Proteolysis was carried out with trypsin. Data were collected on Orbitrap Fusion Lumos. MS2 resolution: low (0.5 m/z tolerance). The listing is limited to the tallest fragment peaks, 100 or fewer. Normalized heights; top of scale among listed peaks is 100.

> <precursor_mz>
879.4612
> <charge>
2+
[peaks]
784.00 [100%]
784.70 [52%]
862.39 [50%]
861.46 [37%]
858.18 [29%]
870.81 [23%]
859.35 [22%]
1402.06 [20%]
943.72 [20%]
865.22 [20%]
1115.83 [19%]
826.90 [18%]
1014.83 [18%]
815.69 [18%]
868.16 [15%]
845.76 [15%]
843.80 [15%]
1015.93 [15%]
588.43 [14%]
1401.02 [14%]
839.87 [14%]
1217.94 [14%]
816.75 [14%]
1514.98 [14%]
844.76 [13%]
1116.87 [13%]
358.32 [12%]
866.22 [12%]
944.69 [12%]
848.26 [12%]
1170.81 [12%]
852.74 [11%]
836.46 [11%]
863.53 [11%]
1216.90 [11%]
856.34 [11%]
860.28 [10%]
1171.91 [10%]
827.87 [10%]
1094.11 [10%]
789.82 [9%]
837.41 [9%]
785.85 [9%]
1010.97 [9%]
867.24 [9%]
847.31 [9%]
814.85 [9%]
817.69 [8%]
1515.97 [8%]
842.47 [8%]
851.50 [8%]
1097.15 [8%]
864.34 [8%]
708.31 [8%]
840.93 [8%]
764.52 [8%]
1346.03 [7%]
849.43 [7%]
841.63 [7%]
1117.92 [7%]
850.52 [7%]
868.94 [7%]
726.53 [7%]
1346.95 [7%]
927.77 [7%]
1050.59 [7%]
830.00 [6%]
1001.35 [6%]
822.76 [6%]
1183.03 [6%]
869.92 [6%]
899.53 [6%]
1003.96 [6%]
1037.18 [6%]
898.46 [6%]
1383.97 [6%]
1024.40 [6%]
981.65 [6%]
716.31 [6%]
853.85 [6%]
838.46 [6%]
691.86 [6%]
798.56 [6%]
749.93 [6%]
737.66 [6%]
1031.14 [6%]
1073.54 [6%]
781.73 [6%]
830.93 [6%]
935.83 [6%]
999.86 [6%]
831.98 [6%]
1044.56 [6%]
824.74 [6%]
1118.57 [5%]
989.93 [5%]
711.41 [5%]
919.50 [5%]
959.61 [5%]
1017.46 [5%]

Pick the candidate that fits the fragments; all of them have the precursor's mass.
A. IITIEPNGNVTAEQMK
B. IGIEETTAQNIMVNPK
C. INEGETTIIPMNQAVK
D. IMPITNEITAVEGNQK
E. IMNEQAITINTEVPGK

IGIEETTAQNIMVNPK, candidate B. b and y ions matched to peaks: 4 for A, 13 for B, 3 for C, 2 for D and 2 for E.

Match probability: 0.99
Labelled peaks:
y3 358.32
y5 588.43
y7 815.69
y9 1014.83
y10 1115.83
y11 1216.90
y12 1346.03
b11 1170.81
b13 1401.02
b14 1514.98
b7-18 726.53
b13-17 1383.97
y8 or b9 943.72
p-18^2+ 870.81
y10 isotope 1116.87
b11 isotope 1171.91
y12 isotope 1346.95
b14 isotope 1515.97